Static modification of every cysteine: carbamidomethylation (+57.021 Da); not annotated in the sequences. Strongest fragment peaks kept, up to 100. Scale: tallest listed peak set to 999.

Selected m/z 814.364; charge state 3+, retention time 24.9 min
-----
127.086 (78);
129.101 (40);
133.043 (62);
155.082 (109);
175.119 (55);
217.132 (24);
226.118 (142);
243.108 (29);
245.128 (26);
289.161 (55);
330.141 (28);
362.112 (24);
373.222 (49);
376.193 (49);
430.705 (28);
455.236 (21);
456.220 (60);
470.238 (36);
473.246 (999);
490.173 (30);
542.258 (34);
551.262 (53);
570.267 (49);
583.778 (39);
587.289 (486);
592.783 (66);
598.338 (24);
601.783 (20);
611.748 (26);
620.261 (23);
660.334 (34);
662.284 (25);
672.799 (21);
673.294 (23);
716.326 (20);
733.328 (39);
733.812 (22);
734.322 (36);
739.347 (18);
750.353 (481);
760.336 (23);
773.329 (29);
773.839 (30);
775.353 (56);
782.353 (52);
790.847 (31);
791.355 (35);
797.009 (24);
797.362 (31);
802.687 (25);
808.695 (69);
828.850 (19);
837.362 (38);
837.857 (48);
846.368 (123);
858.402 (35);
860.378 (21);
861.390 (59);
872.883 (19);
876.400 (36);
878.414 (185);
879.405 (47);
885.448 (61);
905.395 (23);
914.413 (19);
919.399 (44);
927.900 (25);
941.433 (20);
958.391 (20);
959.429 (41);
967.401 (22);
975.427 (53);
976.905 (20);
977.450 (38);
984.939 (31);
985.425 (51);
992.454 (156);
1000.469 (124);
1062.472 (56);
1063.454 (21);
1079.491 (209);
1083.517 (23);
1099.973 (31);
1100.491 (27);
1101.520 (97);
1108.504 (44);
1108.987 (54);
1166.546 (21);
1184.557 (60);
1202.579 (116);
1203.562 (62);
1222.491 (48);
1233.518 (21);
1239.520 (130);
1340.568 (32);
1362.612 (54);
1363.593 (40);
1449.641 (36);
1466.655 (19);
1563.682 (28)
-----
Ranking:
  GPAPFKSEADTTCSNQYNPSNR (confidence 0.99)
Formula: C101H153N31O38S
Calculated monoisotopic mass: 2440.0714 Da
Explained intensity: 83%
Bonds covered: 17 of 21
Residues the ladder does not order: G1-P2, P4-F5, S7-A9
Fragment matches:
473.246	y4
587.289	y5
750.353	y6
1079.491	y9
878.414	y7
992.454	y8
226.118	b3
1239.520	y10
1000.469	b10
846.368	b16^2
1202.579	b12
155.082	b2
1101.520	b11
127.086	a2
808.695	parent-NH3^3
592.783	b12-H2O^2
133.043	imm. C(cam)
885.448	b9
456.220	y4-NH3
1184.557	b12-H2O
861.390	y7-NH3
1062.472	y9-NH3
175.119	y1
289.161	y2
1362.612	b13
975.427	y8-NH3
551.262	b11^2
782.353	b15^2
373.222	PFK internal
570.267	y5-NH3
376.193	y3
1222.491	y10-NH3
837.857	b16-NH3^2
1108.504	y19^2
919.399	b17-NH3^2
733.328	y6-NH3
837.362	b16-H2O^2
1449.641	b14
470.238	b5
660.334	PFKSEA internal
542.258	b11-H2O^2
1340.568	y11
1099.973	y19-NH3^2
984.939	b18^2
490.173	CSNQ internal
773.839	b15-NH3^2
243.108	NQ internal
773.329	b15-H2O^2
330.141	SNQ internal
1563.682	b15
430.705	y7-H2O^2
611.748	y10-NH3^2
245.128	PF internal
662.284	y11-NH3^2
927.900	b17^2
362.112	CSN internal
598.338	b6
217.132	PF-CO internal
620.261	y10^2
673.294	b13-NH3^2
1083.517	b11-H2O
672.799	b13-H2O^2
455.236	y4-H2O
716.326	b14-H2O^2
601.783	b12^2

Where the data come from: Conditions of this sample: run type: standard. Fragment ions were generated by HCD. Source: synthetic peptides.